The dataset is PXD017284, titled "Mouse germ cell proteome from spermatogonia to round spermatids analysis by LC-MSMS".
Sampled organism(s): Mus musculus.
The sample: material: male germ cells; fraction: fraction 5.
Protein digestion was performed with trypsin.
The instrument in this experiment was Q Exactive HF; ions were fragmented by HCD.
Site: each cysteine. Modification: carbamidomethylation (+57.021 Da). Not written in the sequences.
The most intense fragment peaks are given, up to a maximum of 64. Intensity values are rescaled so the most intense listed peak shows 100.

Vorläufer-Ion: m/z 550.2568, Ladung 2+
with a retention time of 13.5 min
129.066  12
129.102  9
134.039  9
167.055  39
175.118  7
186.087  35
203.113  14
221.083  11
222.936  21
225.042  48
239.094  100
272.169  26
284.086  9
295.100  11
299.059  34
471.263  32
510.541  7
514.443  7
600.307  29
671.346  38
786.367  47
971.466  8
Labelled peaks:
  175.12 y1
  272.17 y2
  471.26 y4
  600.31 y5
  671.35 y6
  786.37 y7
  971.47 y9
  129.07 b2
  186.09 b3
ID: GAGQDAEAQPR
Confidence in the match: firm
Modifications: none; Share of listed intensity explained: 42%; Protein: Sharpin (Sharpin, Q91WA6); Position in protein: 31-41